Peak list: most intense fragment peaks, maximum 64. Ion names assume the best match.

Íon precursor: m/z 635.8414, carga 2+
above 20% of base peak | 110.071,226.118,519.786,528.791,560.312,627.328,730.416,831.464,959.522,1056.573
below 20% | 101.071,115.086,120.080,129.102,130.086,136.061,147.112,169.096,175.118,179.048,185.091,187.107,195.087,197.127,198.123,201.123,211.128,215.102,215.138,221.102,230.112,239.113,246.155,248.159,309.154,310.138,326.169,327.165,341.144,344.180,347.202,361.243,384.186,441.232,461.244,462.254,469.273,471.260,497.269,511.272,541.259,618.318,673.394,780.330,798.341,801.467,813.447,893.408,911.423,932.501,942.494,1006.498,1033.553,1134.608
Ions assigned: y1 (175.118), y2 (246.155), y3 (347.202), y4 (461.244), y5 (560.312), y6 (673.394), y7 (730.416), y8 (831.464), y9 (959.522), y10 (1056.573), y10²⁺ (528.791), b2 (215.102), b5 (541.259), y8-H2O (813.447), y9-NH3 (942.494), y9-H2O²⁺ (471.260), y10-H2O²⁺ (519.786), a2 (187.107), p-NH3²⁺ (627.328), PQ-CO internal (198.123), PQ internal (226.118), QT internal (230.112), PQT-H2O internal (309.154), PQT internal (327.165), DPQ internal (341.144), PQTG internal (384.186), PQTGI internal (497.269), immonium Q (101.071)
Proposed peptide: VDPQTGIVNTAR - 99%
Modified residues: none
Backbone bonds with an ion: 10 of 11
Precursor neutral mass: 1269.668 Da
Order not fixed by the main ion series: V1-D2
Probable second peptide in the scan: HTTMPTEIITK (2+), giving y1 (147.112), b2 (239.113), y2 (248.159), y3 (361.243), b7 (798.341), y7 (801.467), b8 (911.423), y8 (932.501), y9 (1033.553), y10 (1134.608)

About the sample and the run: Derived from Actinia fragacea. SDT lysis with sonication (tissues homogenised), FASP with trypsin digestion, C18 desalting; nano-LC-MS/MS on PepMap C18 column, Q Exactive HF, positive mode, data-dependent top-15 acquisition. Digestion protease: trypsin. The instrument in this experiment was Q Exactive HF.